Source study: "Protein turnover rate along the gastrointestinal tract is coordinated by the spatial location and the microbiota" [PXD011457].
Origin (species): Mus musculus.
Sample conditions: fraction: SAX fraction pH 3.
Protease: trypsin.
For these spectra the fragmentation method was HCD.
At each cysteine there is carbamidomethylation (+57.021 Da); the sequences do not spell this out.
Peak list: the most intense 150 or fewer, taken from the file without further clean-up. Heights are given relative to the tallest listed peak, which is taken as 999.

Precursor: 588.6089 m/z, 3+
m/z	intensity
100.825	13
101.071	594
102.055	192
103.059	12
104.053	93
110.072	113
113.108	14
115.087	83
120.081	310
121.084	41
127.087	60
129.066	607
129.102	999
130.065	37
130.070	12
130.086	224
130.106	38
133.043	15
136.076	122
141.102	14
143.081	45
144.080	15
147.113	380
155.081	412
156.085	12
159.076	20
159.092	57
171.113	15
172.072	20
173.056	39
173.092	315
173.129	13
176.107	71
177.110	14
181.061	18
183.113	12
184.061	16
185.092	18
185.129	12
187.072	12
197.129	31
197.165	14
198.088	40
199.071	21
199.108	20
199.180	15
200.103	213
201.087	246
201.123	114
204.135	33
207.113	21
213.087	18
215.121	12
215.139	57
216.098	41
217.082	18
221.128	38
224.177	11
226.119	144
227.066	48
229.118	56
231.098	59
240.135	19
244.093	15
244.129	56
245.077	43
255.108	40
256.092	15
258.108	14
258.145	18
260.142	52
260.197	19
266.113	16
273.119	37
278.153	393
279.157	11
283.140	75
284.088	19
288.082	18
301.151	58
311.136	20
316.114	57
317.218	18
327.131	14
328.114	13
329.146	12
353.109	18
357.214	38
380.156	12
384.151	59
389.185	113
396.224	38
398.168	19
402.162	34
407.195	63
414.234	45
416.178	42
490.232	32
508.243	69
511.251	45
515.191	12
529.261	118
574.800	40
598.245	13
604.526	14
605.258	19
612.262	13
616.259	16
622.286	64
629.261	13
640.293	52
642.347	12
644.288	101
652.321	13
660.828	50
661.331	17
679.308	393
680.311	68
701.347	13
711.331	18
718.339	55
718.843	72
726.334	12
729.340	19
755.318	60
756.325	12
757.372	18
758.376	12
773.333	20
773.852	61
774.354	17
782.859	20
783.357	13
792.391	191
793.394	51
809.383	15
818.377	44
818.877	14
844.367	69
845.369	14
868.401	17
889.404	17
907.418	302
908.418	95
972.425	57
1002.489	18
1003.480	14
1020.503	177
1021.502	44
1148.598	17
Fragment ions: y1 +K at 147.113 | y2 +M at 278.153 | y3 +E at 407.195 | y4 +T at 508.243 | y5 +N at 622.286 | y6 +G at 679.308 | y7 +I at 792.391 | y8 +D at 907.418 | y9 +L at 1020.503 | y10 +K at 1148.598 | y10^2+ at 574.800 | y12^2+ +GD at 660.828 | y13^2+ +D at 718.339 | y14^2+ +E at 782.859 | y15^2+ +A at 818.377 | b2 +GA at 129.066 | b3 +A at 200.103 | b4 +E at 329.146 | b10 at 972.425 | y1-H2O at 129.102 | y1-NH3 at 130.086 | y2-H2O at 260.142 | y3-H2O at 389.185 | y4-H2O at 490.232 | y5-NH3 at 605.258 | y8-H2O at 889.404 | y9-H2O at 1002.489 | y9-NH3 at 1003.480 | y14-H2O^2+ at 773.852 | b4-H2O at 311.136 | a2 at 101.071 | a4 at 301.151 | internal AA-CO at 115.087 | internal AA at 143.081 | internal IG at 171.113 | internal GN at 172.072 | internal DG at 173.056 | internal AE-CO at 173.092 | internal NT-H2O at 198.088 | internal AE at 201.087 | internal LD-CO at 201.123 | internal TE-H2O at 213.087 | internal NT at 216.098 | internal ED-CO at 217.082 | internal ED-H2O at 227.066 | internal LD at 229.118 | internal TE at 231.098 | internal DK at 244.129 | internal ED at 245.077 | internal GNT-H2O at 255.108 | internal GNT at 273.119 | internal DGD at 288.082 | internal AED at 316.114 | internal DKL at 357.214 | internal GNTE at 402.162 | internal GDKL at 414.234 | internal DGDK at 416.178 | imm. E at 102.055 | imm. M at 104.053 | imm. E iso1 at 103.059 | b2 iso1 at 130.070 | y2 iso1 at 279.157 | y12^2+ iso1 at 661.331 | y6 iso1 at 680.311 | y13^2+ iso1 at 718.843 | y14-H2O^2+ iso1 at 774.354 | y14^2+ iso1 at 783.357 | y7 iso1 at 793.394 | y15^2+ iso1 at 818.877 | y8 iso1 at 908.418 | y9 iso1 at 1021.502
Likeliest peptide: GAAEDGDKLDIGNTEMK
ID confidence: very high, 99%
Mods: none
Molecular formula: C71H118N20O30S
Calculated mass: 1762.8043 Da
Matched intensity: 72%
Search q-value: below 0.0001
Protein's organism: Mus musculus